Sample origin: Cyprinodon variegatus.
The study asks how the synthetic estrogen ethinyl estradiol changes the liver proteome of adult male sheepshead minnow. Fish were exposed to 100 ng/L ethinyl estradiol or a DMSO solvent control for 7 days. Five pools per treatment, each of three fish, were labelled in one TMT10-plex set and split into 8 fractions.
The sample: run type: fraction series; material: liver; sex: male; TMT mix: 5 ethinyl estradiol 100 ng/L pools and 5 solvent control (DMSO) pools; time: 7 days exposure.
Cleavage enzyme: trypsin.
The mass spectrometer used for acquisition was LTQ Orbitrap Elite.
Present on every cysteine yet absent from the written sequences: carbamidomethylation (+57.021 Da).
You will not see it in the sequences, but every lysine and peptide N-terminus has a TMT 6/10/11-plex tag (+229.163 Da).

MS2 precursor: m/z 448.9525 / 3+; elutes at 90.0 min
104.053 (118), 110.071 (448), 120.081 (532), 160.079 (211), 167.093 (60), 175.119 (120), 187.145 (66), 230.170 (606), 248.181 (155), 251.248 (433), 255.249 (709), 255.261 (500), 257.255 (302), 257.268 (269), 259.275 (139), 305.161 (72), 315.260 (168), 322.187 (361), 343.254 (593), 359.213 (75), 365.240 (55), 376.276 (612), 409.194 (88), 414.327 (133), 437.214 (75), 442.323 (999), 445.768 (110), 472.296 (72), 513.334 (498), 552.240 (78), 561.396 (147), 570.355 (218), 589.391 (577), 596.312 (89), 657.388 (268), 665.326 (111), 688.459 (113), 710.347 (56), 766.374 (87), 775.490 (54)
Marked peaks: b2 = 442.323; y1 = 376.276; cleaved tag = 230.170; b1 = 343.254; b3 = 589.391; F immonium = 120.081; y2 = 513.334; H immonium = 110.071; y4 = 657.388; y3 = 570.355; a1 = 315.260; a3 = 561.396; a2 = 414.327; b4 = 688.459; b5 = 775.490
Possible sequences:
1. LVFVSGHK, 99%
Elemental formula: C58[13C]8H107N13[15N]2O14
Precursor mass error: +1.9 ppm
Cleavages seen: 7 of 7
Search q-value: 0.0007
Protein: Cytochrome P450, family 2, subfamily AD, polypeptide 3 (A0A3Q2DMK4)
Species: Cyprinodon variegatus
Order not shown by the fragments: none